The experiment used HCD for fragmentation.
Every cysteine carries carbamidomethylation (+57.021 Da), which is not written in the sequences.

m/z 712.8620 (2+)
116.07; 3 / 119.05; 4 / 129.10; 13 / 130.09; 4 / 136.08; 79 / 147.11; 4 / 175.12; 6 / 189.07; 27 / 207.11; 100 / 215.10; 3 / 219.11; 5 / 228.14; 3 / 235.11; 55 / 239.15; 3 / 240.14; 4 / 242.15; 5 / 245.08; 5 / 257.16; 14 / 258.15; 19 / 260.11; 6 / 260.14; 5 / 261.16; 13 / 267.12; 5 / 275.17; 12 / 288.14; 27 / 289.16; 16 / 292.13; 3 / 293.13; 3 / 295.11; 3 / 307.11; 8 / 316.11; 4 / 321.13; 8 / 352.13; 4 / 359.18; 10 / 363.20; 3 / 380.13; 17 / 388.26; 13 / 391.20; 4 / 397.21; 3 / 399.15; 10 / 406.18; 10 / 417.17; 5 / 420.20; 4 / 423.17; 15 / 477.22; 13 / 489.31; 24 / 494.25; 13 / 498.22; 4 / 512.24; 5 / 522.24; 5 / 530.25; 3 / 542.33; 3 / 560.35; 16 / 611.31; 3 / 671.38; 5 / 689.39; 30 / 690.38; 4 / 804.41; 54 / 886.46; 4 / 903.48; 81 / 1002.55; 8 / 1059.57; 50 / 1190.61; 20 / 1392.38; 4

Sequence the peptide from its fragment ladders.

The precursor m/z of 712.8620 at charge 2+ translates to a neutral mass of 1423.709 Da.

The y ions, taken from the C-terminus, build up from water plus a proton (19.018):
y1 147.11: +128.09 = K
y2 275.17: +128.06 = Q
y3 388.26: +113.09 = L/I
y4 489.31: +101.05 = T
y6 689.39: +200.08 = a mass that would fit A + E
y7 804.41: +115.02 = D
y8 903.48: +99.07 = V
y9 1002.55: +99.07 = V
y10 1059.57: +57.02 = G
y11 1190.61: +131.04 = M
Final y -> MH+: 234.11 = a mass that would fit A + Y, or F + S, or H + P

b ions read from the N-terminal end; the starting point is a proton (1.007):
b2 235.11: +234.10 = a mass that would fit A + Y, or F + S, or H + P
b4 423.17: +188.06 = a mass that would fit G + M, or S + T
b5 522.24: +99.07 = V

These steps get as far as {234.10}MGVVD{200.08}TLQK, leaving the gaps open. L stands for leucine or isoleucine, which have the same mass.

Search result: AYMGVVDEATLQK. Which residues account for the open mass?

234.10: AY, 234.100 by calculation
200.08: EA, 200.080 by calculation
Its calculated mass is 1423.702 Da, and the precursor gives 1423.709.

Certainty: 0.99
Labelled peaks: y1 = 147.11 | y2 = 275.17 | y3 = 388.26 | y4 = 489.31 | y6 = 689.39 | y7 = 804.41 | y8 = 903.48 | y9 = 1002.55 | y10 = 1059.57 | y11 = 1190.61 | b2 = 235.11 | b4 = 423.17 | b5 = 522.24 | y1-H2O = 129.10 | y1-NH3 = 130.09 | y2-H2O = 257.16 | y2-NH3 = 258.15 | y5-H2O = 542.33 | y6-H2O = 671.38 | y8-NH3 = 886.46 | a2 = 207.11 | a5 = 494.25 | internal MG = 189.07 | internal VD = 215.10 | internal LQ = 242.15 | internal DE = 245.08 | internal YM-CO = 267.12 | internal MGV = 288.14 | internal YM = 295.11 | internal DEA = 316.11 | internal YMG = 352.13 | internal DEAT = 417.17 | Imm-Y = 136.08